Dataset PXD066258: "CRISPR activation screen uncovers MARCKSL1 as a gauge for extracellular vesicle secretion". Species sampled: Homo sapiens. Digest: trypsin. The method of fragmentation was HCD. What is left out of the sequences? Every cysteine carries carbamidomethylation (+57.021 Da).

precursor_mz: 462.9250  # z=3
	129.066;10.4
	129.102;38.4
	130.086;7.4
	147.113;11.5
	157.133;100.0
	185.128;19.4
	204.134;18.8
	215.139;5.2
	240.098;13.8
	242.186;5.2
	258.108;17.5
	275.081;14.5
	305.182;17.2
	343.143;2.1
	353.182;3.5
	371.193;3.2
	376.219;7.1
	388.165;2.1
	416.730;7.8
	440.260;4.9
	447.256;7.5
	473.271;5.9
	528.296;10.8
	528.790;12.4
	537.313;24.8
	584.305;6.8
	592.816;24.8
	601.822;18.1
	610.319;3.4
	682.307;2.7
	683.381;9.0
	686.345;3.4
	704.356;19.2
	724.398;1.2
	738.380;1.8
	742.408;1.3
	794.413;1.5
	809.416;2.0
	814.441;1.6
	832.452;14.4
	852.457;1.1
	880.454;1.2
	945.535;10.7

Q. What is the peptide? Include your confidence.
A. AIEQLKEQAATGK (high, 99%)

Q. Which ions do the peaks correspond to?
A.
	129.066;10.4 [unknown]
	129.102;38.4 [y1-H2O]
	130.086;7.4 [y1-NH3]
	147.113;11.5 [y1]
	157.133;100.0 [a2]
	185.128;19.4 [b2]
	204.134;18.8 [y2]
	215.139;5.2 [unknown]
	240.098;13.8 [EQ-H2O internal]
	242.186;5.2 [LK internal]
	258.108;17.5 [EQ internal]
	275.081;14.5 [unknown]
	305.182;17.2 [y3]
	343.143;2.1 [unknown]
	353.182;3.5 [IEQ-H2O internal]
	371.193;3.2 [IEQ internal]
	376.219;7.1 [y4]
	388.165;2.1 [unknown]
	416.730;7.8 [y8++]
	440.260;4.9 [unknown]
	447.256;7.5 [y5]
	473.271;5.9 [y9++]
	528.296;10.8 [y10-H2O++]
	528.790;12.4 [y10-NH3++]
	537.313;24.8 [unknown]
	584.305;6.8 [unknown]
	592.816;24.8 [y11-H2O++]
	601.822;18.1 [y11++]
	610.319;3.4 [unknown]
	682.307;2.7 [unknown]
	683.381;9.0 [unknown]
	686.345;3.4 [y7-H2O]
	704.356;19.2 [y7]
	724.398;1.2 [unknown]
	738.380;1.8 [unknown]
	742.408;1.3 [unknown]
	794.413;1.5 [unknown]
	809.416;2.0 [unknown]
	814.441;1.6 [y8-H2O]
	832.452;14.4 [y8]
	852.457;1.1 [unknown]
	880.454;1.2 [unknown]
	945.535;10.7 [y9]

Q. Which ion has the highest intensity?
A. Peak m/z 157.133 -> a2: the first 2 residues (AI), charge 1+, minus CO.

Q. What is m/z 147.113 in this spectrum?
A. The ion observed at m/z 147.113 is y1. It represents the last residue (K), charge 1+.

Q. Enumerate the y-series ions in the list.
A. y1, y2, y3, y4, y5, y7, y8, y9 and y11.